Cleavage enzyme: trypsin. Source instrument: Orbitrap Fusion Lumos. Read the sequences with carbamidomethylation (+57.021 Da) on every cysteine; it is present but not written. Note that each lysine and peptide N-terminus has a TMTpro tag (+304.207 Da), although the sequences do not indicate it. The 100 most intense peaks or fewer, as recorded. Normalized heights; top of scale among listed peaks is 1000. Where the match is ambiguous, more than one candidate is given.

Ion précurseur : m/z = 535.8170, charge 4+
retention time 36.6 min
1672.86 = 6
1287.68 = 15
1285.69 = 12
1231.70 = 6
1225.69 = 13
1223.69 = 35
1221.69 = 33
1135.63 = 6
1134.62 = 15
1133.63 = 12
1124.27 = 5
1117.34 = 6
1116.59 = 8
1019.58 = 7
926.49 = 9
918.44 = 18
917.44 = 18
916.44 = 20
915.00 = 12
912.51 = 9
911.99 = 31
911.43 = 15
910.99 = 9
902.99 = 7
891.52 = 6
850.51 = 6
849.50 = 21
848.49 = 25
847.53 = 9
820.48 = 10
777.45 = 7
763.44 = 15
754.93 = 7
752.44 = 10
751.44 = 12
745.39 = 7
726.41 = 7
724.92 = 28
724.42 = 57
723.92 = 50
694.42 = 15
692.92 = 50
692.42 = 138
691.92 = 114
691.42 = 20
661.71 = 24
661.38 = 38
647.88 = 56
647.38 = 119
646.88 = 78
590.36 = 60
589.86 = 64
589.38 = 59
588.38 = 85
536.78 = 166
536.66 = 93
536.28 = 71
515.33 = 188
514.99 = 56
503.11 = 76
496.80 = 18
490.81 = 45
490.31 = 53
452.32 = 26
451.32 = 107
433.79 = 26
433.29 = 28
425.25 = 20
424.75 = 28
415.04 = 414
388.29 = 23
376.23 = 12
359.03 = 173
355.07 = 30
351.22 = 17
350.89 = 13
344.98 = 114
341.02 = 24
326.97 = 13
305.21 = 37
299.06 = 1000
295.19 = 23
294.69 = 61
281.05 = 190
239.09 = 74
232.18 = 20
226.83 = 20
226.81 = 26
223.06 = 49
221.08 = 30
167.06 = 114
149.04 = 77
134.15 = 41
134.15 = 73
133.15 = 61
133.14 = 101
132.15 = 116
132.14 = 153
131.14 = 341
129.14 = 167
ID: QKNAQNPYHK
How sure: 90%
Alternatives: -
Modifications: only the fixed ones | Molecular formula: C77[13C]21H157N21[15N]6O25 | Calculated mass: 2139.2371 Da | Mass error: +0.9 ppm | Share of listed intensity explained: 35% | Backbone bonds with an ion: 7 of 9 | Observed mass: 2139.239 Da | Order not fixed by the main ion series: Q1-K2, A4-Q5
Fragment matches:
131.14 reporter
129.14 reporter
132.14 reporter
647.38 b6++ isotope
132.15 reporter
451.32 y1
133.14 reporter
588.38 y2
646.88 b6++
134.15 reporter
589.86 b5++
294.69 y2++
133.15 reporter
590.36 b5++ isotope
589.38 y2 isotope
647.88 b6++ 2nd isotope
490.31 b3++
490.81 b3++ isotope
134.15 reporter
305.21 tag ion
433.29 b2++
424.75 y4++
452.32 y1 isotope
433.79 b2++ isotope
848.49 y4
295.19 y2++ isotope
849.50 y4 isotope
425.25 y4++ isotope
376.23 y3++
751.44 y3
752.44 y3 isotope
850.51 y4 2nd isotope